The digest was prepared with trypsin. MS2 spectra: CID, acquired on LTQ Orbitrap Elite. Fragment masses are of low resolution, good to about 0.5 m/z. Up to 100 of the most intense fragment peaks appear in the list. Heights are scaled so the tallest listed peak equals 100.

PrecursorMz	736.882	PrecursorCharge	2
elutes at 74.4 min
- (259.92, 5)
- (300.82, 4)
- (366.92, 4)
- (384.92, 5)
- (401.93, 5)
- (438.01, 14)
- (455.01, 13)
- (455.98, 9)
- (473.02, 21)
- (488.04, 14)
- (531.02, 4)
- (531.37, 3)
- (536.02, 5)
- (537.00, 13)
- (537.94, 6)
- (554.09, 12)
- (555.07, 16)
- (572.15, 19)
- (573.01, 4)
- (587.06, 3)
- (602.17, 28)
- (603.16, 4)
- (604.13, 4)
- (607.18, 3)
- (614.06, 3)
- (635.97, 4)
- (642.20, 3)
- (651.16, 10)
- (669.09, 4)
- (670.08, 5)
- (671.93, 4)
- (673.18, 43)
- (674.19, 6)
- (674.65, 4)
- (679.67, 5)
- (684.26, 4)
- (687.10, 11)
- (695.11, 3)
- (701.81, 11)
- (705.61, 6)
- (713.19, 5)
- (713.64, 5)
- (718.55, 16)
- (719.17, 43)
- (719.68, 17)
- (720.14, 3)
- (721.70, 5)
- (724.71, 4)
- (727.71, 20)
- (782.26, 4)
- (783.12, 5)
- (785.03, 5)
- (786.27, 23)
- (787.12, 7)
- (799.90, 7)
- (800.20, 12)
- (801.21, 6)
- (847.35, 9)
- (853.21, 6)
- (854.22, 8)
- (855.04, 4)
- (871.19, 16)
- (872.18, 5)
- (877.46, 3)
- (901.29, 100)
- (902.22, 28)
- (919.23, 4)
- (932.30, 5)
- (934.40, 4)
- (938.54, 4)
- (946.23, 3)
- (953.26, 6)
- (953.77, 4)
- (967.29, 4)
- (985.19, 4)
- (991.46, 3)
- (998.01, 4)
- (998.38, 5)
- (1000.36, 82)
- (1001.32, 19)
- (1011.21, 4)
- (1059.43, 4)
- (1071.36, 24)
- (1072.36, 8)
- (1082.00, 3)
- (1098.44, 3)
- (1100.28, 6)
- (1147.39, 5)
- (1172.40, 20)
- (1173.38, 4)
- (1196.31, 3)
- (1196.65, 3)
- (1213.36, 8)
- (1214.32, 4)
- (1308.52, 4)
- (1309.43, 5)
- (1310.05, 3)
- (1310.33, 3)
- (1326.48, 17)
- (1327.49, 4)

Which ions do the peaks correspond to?
259.92 y2 | 488.04 y4 | 602.17 y5 | 673.18 y6 | 786.27 y7 | 901.29 y8 | 1000.36 y9 | 1071.36 y10 | 1172.40 y11 | 651.16 y12^2+ | 401.93 b4 | 473.02 b5 | 572.15 b6 | 687.10 b7 | 800.20 b8 | 871.19 b9 | 985.19 b10 | 1100.28 b11 | 1213.36 b12 | 1326.48 b13 | 384.92 b4-17 | 455.01 b5-18 | 554.09 b6-18 | 555.07 b6-17 | 669.09 b7-18 | 670.08 b7-17 | 782.26 b8-18 | 783.12 b8-17 | 853.21 b9-18 | 854.22 b9-17 | 967.29 b10-18 | 1196.31 b12-17 | 1308.52 b13-18 | 1309.43 b13-17 | 727.71 prec-18^2+ | 573.01 b6 isotope | 603.16 y5 isotope | 674.19 y6 isotope | 787.12 y7 isotope | 801.21 b8 isotope | 855.04 b9-17 isotope | 872.18 b9 isotope | 902.22 y8 isotope | 1001.32 y9 isotope | 1072.36 y10 isotope | 1173.38 y11 isotope | 1214.32 b12 isotope | 1327.49 b13 isotope

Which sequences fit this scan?
GNETAVDLANDIIK
Chance of being right: 0.99

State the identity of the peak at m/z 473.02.
At m/z 473.02 the ion is b5, which denotes the first 5 residues (GNETA), charge 1+.

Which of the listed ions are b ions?
b4, b5, b6, b7, b8, b9, b10, b11, b12 and b13.

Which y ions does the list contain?
y2, y4, y5, y6, y7, y8, y9, y10, y11 and y12.